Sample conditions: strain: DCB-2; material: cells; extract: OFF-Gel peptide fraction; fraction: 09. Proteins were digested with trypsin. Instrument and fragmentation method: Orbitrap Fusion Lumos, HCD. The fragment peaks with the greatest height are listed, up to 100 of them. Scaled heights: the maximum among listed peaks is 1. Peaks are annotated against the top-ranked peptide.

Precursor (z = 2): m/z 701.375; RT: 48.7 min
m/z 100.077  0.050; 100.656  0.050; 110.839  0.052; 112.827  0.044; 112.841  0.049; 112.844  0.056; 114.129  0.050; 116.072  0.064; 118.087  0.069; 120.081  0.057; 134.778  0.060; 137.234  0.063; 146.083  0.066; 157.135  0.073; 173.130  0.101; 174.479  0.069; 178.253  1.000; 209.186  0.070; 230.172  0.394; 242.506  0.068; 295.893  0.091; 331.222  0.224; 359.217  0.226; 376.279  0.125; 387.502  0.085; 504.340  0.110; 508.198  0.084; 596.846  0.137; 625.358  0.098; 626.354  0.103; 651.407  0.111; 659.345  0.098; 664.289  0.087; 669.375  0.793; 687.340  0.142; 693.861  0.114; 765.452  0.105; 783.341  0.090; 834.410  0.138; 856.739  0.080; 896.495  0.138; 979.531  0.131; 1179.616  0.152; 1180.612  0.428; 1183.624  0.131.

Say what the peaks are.
120.081: Imm-F
230.172: intact tag
331.222: a(1)
359.217: b(1)
376.279: y(1)
504.340: y(2)
651.407: y(3)
669.375: prec-64^2
687.340: b(4)-64
765.452: y(4)
834.410: b(5)-64
896.495: y(5)
979.531: y(6)-64

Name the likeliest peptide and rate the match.
(tmt)-EM(ox)MNFQK(tmt)
Assignment confidence: highly likely, 95%

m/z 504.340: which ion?
The identity of the m/z 504.340 peak is y(2): the last 2 residues (QK), charge 1+.

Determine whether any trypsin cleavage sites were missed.
Missed cleavages: none.

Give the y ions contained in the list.
y1, y2, y3, y4 and y5.